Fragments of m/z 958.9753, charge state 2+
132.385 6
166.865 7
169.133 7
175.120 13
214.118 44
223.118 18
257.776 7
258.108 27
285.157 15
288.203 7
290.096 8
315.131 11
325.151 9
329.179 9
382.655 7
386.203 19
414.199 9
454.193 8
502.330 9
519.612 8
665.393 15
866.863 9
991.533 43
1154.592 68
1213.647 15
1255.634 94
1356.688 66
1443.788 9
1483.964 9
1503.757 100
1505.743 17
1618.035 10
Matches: {"GVGAEFTTYYYYTILR": 0.99}
Mass error: +0.2 ppm | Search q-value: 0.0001 | Organism: Nitrososphaera viennensis | Order taken from the database: G1-G3, T13-I14
Annotation:
132.385 6 unassigned
166.865 7 unassigned
169.133 7 unassigned
175.120 13 y1
214.118 44 b3
223.118 18 unassigned
257.776 7 unassigned
258.108 27 internal GAE
285.157 15 b4
288.203 7 y2
290.096 8 unassigned
315.131 11 unassigned
325.151 9 unassigned
329.179 9 unassigned
382.655 7 unassigned
386.203 19 a5
414.199 9 b5
454.193 8 unassigned
502.330 9 y4
519.612 8 unassigned
665.393 15 y5
866.863 9 unassigned
991.533 43 y7
1154.592 68 y8
1213.647 15 unassigned
1255.634 94 y9
1356.688 66 y10
1443.788 9 unassigned
1483.964 9 unassigned
1503.757 100 y11
1505.743 17 unassigned
1618.035 10 unassigned

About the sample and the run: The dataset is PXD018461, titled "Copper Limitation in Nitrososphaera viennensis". Organism(s): Nitrososphaera viennensis EN76. Recorded for this sample: strain: EN76; material: cells; treatment: copper limitation (TETA chelator); time: 13 days; extract: TRIzol protein extract. Digested with trypsin. MS/MS acquired on Q Exactive Plus. The peak lists were processed by MaxQuant, which moves fragments of known charge to their 1+ m/z.